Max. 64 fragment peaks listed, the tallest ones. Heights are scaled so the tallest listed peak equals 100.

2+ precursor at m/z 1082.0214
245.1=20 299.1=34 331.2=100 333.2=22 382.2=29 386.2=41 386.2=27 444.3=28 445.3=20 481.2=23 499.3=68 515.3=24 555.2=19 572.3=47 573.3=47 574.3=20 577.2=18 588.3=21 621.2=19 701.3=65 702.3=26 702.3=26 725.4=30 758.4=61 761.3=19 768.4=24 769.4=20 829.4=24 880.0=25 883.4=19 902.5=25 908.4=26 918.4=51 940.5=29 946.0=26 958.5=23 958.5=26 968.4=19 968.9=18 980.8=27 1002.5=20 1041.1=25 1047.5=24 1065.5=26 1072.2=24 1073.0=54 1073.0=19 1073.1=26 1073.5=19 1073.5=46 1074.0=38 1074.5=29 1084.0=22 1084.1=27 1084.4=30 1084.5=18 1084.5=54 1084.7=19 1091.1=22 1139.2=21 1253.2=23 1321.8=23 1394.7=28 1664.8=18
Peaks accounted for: y(3) at 331.2, y(4) at 444.3, y(5) at 515.3, y(6) at 572.3, y(7) at 758.4, y(8) at 829.4, y(9) at 958.5, y(16) at 1664.8, y(19) 2+ at 968.4, b(3) at 299.1, b(4) at 386.2, b(5) at 499.3, b(7) at 701.3, b(9) at 918.4, y(9)-H2O at 940.5, b(5)-H2O at 481.2, precursor-H2O 2+ at 1073.0, b(7) isotope at 702.3
Peptide: VQASLSDGC(cam)SLSEAWGAISPK
Conf.: firm, 99%
Modified residues: carbamidomethylation on C9 | Molecular formula: C92H147N25O33S | Mass error: -1.4 ppm | Intensity explained: 39% | Bond coverage: 13 of 20 | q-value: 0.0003 | From protein: Photosystem II CP47 reaction center protein (psbB, P14813) | Protein positions: 288-308 | Measured neutral mass: 2162.028 Da | Order not shown by the fragments: V1-Q2, S6-D7, G8-C9, S10-S12, S19-K21

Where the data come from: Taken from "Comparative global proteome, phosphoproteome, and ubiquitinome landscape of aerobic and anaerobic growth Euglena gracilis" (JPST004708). Sample: Euglena gracilis. Conditions of this sample: strain: NIES-48; material: cells; treatment: anaerobic (sealed, dark, no shaking, 2 days); medium: nitrogen-free modified Cramer-Myers medium pH 3.5; extract: K-epsilon-GG ubiquitin remnant peptide enrichment; method: timsTOF HT, 60 min gradient, DDA. enzyme=trypsin. The fragment scans are low resolution (about ±0.5 m/z).